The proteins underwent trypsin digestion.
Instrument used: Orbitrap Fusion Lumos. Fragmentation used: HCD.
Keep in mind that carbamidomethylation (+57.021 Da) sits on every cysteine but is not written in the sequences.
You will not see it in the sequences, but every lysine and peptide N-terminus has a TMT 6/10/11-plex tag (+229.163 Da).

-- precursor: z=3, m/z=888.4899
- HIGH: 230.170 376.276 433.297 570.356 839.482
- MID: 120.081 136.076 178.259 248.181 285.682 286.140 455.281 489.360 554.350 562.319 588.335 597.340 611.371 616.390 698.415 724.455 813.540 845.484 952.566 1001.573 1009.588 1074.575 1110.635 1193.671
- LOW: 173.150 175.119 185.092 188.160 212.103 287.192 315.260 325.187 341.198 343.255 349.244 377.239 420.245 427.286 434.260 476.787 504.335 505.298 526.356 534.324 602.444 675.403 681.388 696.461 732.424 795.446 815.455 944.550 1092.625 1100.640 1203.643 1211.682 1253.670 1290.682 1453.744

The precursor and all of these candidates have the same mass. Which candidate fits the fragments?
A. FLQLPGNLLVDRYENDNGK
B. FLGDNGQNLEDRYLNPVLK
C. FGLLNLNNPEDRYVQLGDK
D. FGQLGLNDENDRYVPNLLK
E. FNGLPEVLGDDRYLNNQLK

The answer is D, FGQLGLNDENDRYVPNLLK.

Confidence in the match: very strong, 99%
Peak labels:
  230.17 intact tag
  376.28 y1
  813.54 y5
  136.08 imm(Y)
  562.32 b3
  1074.58 b8
  120.08 imm(F)
  616.39 y8++
  489.36 y2
  795.45 y11++
  732.42 b5
  675.40 b4
  377.24 b1
  534.32 a3
  434.26 b2
  349.24 a1
  325.19 internal PNL
  602.44 y3